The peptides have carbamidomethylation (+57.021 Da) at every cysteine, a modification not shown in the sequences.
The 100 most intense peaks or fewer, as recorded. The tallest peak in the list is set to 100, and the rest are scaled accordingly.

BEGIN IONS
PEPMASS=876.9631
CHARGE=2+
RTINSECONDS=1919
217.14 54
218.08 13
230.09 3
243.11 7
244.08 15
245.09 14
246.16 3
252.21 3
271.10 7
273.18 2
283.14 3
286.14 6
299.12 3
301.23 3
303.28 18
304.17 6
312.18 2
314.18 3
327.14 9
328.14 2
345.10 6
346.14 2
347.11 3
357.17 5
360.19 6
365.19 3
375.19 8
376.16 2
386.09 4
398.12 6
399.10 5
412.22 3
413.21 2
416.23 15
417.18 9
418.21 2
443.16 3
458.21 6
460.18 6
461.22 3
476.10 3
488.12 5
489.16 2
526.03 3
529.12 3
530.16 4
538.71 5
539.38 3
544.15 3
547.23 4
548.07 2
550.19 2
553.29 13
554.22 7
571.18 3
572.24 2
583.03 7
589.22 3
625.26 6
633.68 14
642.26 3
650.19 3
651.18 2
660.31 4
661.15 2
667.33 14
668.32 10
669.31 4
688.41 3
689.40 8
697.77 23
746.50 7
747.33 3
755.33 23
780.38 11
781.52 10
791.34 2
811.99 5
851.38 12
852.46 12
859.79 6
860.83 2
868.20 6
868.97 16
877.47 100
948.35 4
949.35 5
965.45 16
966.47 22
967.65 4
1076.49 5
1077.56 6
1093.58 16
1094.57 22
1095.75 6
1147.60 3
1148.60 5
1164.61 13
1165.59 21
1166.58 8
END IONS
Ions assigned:
217.14 → a2
245.09 → b2
286.14 → y2-NH3
303.28 → y2
360.19 → b3
416.23 → y3
460.18 → a5
488.12 → b5
547.23 → y9++
553.29 → y4
571.18 → b6-H2O
583.03 → y10++
589.22 → b6
642.26 → b7-H2O
660.31 → b7
667.33 → y5
697.77 → y13++
755.33 → y14++
780.38 → y6
851.38 → y7
965.45 → y8
1076.49 → y9-NH3
1093.58 → y9
1147.60 → y10-NH3
1164.61 → y10
Candidate peptides: {"MIDGATAQNALNHIKR": 0.99}
Mods: none | Theoretical neutral mass: 1751.9101 Da | Precursor error: +0.9 ppm | Explained intensity: 36% | Bond coverage: 12 of 15 | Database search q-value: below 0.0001 | Protein match: Dihydrolipoyllysine-residue acetyltransferase component of pyruvate dehydrogenase complex (pdhC, P21883) | Residues: 415-430 | Protein's organism: Bacillus subtilis | Order taken from the database: M1-I2, G4-A5, K15-R16

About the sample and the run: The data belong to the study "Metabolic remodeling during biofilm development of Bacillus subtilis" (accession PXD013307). The sample was prepared from Bacillus subtilis subsp. subtilis NCIB 3610 = ATCC 6051 = DSM 10. Conditions of this sample: strain: NCIB 3610; material: pellicle biofilm cells; time: 28 h. The proteins had been digested by trypsin. Acquired with HCD fragmentation. The fragment scans are low resolution (about ±0.5 m/z).